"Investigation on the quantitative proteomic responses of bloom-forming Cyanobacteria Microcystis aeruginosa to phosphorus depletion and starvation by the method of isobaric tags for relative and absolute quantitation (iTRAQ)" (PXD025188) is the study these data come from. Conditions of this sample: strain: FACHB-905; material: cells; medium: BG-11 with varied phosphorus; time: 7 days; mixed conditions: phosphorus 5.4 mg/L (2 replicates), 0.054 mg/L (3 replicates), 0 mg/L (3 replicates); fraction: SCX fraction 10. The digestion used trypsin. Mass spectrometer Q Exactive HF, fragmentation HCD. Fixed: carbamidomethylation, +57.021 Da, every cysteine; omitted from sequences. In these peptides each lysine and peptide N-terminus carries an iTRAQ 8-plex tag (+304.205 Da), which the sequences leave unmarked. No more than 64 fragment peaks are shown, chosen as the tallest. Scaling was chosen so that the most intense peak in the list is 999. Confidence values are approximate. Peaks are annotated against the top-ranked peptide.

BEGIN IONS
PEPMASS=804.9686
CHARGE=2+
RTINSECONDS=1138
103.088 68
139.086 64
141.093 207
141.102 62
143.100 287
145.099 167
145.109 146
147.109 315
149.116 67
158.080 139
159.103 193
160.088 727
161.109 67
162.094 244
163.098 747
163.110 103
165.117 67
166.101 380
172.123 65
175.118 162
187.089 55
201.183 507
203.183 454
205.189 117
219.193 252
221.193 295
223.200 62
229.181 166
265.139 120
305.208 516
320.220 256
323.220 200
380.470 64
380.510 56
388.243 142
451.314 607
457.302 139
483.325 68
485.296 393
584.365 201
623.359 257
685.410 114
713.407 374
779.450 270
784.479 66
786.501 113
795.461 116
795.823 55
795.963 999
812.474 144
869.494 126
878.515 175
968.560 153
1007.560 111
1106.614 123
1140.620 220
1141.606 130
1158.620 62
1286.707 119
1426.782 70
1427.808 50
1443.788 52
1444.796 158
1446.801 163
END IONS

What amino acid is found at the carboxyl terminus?
The residue is lysine (K).

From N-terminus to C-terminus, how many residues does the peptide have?
Length: 10 residues.

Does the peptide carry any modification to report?
No, nothing to report.

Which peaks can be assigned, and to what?
y1+ +K: 451.31
y3+ +GD: 623.36
y5+ +GV: 779.45
y6+ +V: 878.52
y7+ +E: 1007.56
b9+: 1158.62
b2-H2O+: 485.30
b3-H2O+: 584.37
b4-H2O+: 713.41
b5-H2O+: 812.47
b6-H2O+: 869.49
b7-H2O+: 968.56
prec-H2O++: 795.96
whole tag: 305.21

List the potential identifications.
TPVEVGVGDK
P(correct): 99%
Other possibilities: none found